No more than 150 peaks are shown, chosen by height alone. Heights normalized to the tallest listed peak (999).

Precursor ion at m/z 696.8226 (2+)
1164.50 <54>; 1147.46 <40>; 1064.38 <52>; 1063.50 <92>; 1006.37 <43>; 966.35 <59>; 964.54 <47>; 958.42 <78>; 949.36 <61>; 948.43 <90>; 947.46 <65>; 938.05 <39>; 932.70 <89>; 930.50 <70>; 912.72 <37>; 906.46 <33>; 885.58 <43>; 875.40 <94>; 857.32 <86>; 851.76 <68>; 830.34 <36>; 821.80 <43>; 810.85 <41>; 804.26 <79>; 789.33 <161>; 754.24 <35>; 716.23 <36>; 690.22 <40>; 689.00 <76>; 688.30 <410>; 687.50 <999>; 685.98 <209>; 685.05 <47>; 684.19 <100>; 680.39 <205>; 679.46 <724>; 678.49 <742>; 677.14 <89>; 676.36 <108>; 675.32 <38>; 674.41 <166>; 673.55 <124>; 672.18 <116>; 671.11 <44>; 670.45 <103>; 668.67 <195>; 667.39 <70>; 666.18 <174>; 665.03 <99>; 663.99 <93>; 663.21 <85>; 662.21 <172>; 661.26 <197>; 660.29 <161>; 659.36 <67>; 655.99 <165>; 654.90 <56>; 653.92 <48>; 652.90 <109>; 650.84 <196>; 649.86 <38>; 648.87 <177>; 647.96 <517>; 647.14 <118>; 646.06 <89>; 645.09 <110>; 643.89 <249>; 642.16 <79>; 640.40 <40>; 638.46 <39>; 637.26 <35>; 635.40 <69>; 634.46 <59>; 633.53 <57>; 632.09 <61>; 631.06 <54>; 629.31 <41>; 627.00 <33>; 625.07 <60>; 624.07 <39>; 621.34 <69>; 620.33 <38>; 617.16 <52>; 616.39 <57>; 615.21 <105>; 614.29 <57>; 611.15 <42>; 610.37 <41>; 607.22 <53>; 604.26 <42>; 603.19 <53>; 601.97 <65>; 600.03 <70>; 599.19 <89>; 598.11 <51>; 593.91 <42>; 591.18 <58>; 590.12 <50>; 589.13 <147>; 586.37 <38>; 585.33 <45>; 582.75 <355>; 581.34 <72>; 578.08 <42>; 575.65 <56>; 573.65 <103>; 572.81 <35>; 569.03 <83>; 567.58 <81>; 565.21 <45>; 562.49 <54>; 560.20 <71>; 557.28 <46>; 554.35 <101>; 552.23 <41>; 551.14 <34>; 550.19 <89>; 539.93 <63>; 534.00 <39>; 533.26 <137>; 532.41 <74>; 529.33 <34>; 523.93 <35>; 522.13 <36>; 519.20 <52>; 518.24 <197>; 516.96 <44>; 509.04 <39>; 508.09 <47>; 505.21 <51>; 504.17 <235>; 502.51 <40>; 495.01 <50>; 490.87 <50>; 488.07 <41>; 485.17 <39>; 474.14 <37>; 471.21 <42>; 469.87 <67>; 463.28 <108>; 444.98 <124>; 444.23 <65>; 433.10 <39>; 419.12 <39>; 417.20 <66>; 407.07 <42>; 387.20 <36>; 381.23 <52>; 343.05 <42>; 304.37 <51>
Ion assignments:
417.20: y3 +IER
518.24: y4 +T
589.13: y5 +A
660.29: y6 +A
789.33: y7 +E
1006.37: y9 +GC(+57.02)
1063.50: y10 +G
1164.50: y11 +T
582.75: y11++
387.20: b4
444.23: b5 +G
804.26: b8 +C(+57.02)EA
875.40: b9 +A
857.32: b9-H2O
687.50: precursor-H2O++
519.20: y4 isotope
590.12: y5 isotope
1064.38: y10 isotope
Match: LDTGGC(+57.02)EAATIER (99%)
Formula: C55H93N17O23S; Error: -3.2 ppm; Intensity explained: 19%; Backbone bonds with an ion: 9 of 12; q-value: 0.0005; Stretches of unproven order: L1-D2, I11-R13

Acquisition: The protease used was trypsin. For these spectra the fragmentation method was CID. MS2 resolution: low (0.5 m/z tolerance).